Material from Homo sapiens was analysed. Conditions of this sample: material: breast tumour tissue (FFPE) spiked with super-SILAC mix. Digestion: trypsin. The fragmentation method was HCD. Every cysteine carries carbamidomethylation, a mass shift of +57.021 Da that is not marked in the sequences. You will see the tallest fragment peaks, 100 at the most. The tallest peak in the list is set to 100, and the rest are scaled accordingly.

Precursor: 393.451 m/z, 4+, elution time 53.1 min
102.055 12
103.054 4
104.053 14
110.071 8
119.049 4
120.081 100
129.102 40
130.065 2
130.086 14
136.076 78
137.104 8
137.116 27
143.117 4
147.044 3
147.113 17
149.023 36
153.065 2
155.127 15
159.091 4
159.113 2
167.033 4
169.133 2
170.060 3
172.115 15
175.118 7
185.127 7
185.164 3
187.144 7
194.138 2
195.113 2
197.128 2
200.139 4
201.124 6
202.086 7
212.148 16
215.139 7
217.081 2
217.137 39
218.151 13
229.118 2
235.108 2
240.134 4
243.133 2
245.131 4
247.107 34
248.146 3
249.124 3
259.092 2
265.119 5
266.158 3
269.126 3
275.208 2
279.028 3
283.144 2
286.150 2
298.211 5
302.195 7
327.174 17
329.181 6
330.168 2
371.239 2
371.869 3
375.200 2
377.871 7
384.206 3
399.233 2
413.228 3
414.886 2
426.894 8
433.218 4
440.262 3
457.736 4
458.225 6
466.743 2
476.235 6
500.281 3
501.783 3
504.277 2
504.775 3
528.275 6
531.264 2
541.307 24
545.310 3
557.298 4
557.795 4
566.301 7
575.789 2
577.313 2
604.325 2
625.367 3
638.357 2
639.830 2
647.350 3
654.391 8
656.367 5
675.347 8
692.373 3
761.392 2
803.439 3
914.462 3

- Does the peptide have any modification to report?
  Negative.

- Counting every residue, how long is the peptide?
  Its length is 12 residues.

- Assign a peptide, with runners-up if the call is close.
  EYFERLEKEEAK - 99%

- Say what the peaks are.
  {"a1": 102.055, "imm. F": 120.081, "y1-H2O": 129.102, "y1-NH3": 130.086, "imm. Y": 136.076, "y1": 147.113, "y2-H2O": 200.139, "y2-NH3": 201.124, "y2": 218.151, "y6+++": 245.131, "a2": 265.119, "y3-H2O": 329.181, "y3-NH3": 330.168, "y9+++": 377.871, "ERL internal": 399.233, "y10+++": 426.894, "FER internal": 433.218, "y4-H2O": 458.225, "y4": 476.235, "y8++": 501.783, "ERLE internal": 528.275, "y9-H2O++": 557.298, "y9-NH3++": 557.795, "y9++": 566.301, "y5": 604.325, "y10++": 639.830}

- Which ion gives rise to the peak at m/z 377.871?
  What appears at m/z 377.871 is y9+++, namely the last 9 residues (ERLEKEEAK), charge 3+.